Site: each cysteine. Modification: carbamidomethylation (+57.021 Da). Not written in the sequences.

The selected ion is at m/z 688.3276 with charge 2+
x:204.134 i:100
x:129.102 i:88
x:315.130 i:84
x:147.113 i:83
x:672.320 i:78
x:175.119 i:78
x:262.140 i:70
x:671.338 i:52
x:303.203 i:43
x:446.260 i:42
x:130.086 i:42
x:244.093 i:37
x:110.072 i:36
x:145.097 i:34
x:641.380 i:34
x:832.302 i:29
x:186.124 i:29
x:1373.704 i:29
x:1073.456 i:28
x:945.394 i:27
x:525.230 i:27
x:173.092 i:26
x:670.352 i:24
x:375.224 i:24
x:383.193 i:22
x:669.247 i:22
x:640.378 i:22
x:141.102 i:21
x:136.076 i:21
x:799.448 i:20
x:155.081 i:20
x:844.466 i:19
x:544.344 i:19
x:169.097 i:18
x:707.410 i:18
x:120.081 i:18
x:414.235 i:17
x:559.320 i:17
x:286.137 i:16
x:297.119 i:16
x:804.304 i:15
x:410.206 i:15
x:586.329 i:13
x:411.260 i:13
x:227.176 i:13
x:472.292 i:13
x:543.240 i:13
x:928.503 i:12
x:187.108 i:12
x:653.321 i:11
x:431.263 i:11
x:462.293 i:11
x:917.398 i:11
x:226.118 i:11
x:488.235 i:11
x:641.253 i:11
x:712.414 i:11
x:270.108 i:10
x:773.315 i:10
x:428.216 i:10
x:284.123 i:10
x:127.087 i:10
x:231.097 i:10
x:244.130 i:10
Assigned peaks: 110.072 imm. H, 129.102 y1-H2O, 130.086 y1-NH3, 136.076 imm. Y, 145.097 a2, 147.113 y1, 155.081 b2-H2O, 173.092 b2, 186.124 y2-H2O, 187.108 y2-NH3, 204.134 y2, 284.123 b3-H2O, 303.203 y3, 414.235 y4-NH3, 431.263 y4, 544.344 y5, 641.253 a6, 669.247 b6, 707.410 y6, 844.466 y7, 917.398 a8, 945.394 b8, 1073.456 b9
Candidate: ATEDDHYLQVGK 99%
Mods: none
Molecular formula: C59H90N16O22
Calculated monoisotopic mass: 1374.6416 Da
Share of listed intensity explained: 42%
Backbone bonds with an ion: 8 of 11
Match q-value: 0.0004

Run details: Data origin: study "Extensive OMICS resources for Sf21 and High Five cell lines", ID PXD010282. The study's record names Spodoptera frugiperda and Trichoplusia ni. Proteins were proteolysed with trypsin. Peaks come from MaxQuant's processed lists, in which most multiply charged fragments are given as 1+.